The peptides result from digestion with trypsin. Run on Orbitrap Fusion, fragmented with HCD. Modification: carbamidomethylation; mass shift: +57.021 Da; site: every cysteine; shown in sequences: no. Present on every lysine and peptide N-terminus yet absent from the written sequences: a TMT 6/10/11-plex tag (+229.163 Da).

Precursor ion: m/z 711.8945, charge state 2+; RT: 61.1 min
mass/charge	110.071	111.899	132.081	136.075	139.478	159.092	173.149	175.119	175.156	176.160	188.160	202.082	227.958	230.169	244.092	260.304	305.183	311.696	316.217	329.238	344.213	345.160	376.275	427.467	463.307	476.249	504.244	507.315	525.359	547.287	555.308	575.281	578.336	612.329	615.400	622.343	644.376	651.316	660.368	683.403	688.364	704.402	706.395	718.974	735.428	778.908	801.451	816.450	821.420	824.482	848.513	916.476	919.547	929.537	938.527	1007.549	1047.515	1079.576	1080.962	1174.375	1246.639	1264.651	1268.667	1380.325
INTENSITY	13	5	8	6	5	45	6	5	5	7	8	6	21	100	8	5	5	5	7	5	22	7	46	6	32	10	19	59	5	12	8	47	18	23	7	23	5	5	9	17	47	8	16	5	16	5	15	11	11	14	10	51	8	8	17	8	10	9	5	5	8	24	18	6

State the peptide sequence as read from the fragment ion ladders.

With a charge of 2+, the precursor at m/z 711.8945 amounts to 1421.774 Da as a neutral molecule.

With water plus a proton (19.018) as the starting point, the y ladder from the C-terminus reads:
y1 376.275: +357.257 = K(+229.16)
y2 507.315: +131.040 = M
y3 622.343: +115.028 = D
y4 735.428: +113.085 = L/I
y5 848.513: +113.085 = L/I
y6 919.547: +71.034 = A
y7 1079.576: +160.029 = C(+57.02)
The gap from the last y ion to the whole peptide (MH+) is 343.21, which corresponds to N with the terminal +229.16

b series, read from the N-terminus, beginning at a proton (1.007):
b1 344.213: +343.206 = N with the terminal +229.16
b2 504.244: +160.031 = C(+57.02)
b3 575.281: +71.037 = A
b4 688.364: +113.083 = L/I
b5 801.451: +113.087 = L/I
b6 916.476: +115.025 = D
b7 1047.515: +131.039 = M
How far from the last b ion to MH+ minus water? 357.26 = K(+229.16)

The peptide comes out as NCALIDMK, calculated mass 1421.778 Da. The masses do not tell L from I, so that choice is not read from the ladders.

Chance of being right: 0.99
What each peak is:
376.28	y1+
507.32	y2+
622.34	y3+
735.43	y4+
848.51	y5+
919.55	y6+
1079.58	y7+
344.21	b1+
504.24	b2+
575.28	b3+
688.36	b4+
801.45	b5+
916.48	b6+
1047.52	b7+
316.22	a1+
476.25	a2+
547.29	a3+
660.37	a4+
345.16	CAL internal
230.17	intact tag